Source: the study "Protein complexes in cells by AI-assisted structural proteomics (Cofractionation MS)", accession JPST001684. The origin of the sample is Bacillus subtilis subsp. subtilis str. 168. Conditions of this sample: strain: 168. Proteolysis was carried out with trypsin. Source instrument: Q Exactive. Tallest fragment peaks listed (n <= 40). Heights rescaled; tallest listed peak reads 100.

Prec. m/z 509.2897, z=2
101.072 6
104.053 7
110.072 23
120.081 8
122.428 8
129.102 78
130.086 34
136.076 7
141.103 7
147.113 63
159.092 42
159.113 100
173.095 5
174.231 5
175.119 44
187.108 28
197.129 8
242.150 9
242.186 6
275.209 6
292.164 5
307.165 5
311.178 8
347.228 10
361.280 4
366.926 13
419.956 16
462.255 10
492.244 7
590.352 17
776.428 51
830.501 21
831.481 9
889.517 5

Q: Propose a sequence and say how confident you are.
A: GAIWKDTVK
Estimated confidence: confident

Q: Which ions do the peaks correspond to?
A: 147.113 [y1], 347.228 [y3], 462.255 [y4], 590.352 [y5], 776.428 [y6], 889.517 [y7], 242.150 [b3], 129.102 [y1-H2O], 130.086 [y1-NH3], 101.072 [a2], 159.092 [imm W]

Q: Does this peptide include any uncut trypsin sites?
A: No cut occurred after K5, so the count is 1.

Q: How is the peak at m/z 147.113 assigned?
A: m/z 147.113 represents y1, namely the last residue (K), charge 1+.

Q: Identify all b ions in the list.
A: b3.